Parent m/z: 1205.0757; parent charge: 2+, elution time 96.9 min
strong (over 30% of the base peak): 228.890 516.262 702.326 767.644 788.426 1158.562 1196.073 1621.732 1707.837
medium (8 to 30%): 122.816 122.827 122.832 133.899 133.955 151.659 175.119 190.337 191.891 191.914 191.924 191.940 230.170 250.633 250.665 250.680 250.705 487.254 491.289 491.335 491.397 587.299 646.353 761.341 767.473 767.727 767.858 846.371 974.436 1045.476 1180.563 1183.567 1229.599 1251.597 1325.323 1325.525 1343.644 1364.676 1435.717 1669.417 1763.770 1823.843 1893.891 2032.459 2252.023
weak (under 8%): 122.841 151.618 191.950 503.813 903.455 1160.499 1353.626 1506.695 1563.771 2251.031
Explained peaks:
y1	175.119
tag ion	230.170
b3	516.262
b4	587.299
y5	646.353
b5	702.326
y7	788.426
b7	846.371
y8	903.455
b8	974.436
b9	1045.476
b10	1158.562
y10	1180.563
parent-H2O 2+	1196.073
b11	1229.599
y11	1251.597
b12	1343.644
y12	1364.676
y13	1435.717
b13	1506.695
y14	1563.771
b14	1621.732
y16	1707.837
y18	1893.891
Hits:
1. (tmt)-GNDADGSQALANYDAATEQLR | 0.99
Modifications: a TMT 6/10/11-plex tag on the N-terminus
Chemical formula: C96[13C]4H158N29[15N]O39
Calculated mass: 2408.1407 Da
Precursor error: -1.6 ppm
Intensity explained: 56%
Bonds covered: 13 of 20
Observed mass: 2408.137 Da
Residues the ladder does not order: G1-D3, G6-S7, T17-L20

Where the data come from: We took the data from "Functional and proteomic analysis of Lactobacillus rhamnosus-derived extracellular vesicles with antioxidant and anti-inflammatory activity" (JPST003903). Taxonomy: Lacticaseibacillus rhamnosus. Sample conditions: strain: BS-Pro-8 (KCTC 15876BP); material: bacterial vesicles (extracellular vesicles and cell-derived vesicles, pooled); method: TMT 6-plex, nano-LC C18, Orbitrap Exploris 480; tmt channels: extracellular vesicles and cell-derived vesicles. The peptides come from proteins digested with trypsin. The method of fragmentation was HCD.